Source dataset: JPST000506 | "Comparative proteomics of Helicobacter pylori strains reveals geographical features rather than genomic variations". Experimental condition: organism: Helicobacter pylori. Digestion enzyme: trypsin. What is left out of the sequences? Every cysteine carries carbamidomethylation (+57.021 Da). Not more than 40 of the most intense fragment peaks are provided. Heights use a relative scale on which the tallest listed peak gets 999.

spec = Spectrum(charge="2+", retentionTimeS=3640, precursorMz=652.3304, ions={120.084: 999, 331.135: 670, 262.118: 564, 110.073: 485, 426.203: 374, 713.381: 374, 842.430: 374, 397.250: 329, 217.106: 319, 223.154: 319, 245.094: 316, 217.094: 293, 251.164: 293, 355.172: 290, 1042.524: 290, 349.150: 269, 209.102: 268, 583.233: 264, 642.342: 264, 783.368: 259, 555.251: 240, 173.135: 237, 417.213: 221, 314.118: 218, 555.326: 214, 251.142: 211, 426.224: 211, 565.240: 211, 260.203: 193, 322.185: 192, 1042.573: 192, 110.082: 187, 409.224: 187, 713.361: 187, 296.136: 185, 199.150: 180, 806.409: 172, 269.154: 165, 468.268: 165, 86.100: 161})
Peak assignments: 397.250 (y3) | 555.326 (y5) | 713.381 (y7) | 842.430 (y8) | 1042.573 (y10) | 262.118 (b2) | 349.150 (b3) | 245.094 (b2-NH3) | 331.135 (b3-H2O) | 209.102 (internal AH) | 296.136 (internal SAH) | 322.185 (internal AHL) | 110.073 (H immonium) | 120.084 (F immonium)
Sequences that fit:
- FNSLEASSAHLK | 0.99
Elemental formula: C57H90N16O19
Precursor mass error: -8.1 ppm
Bond coverage: 6 of 11
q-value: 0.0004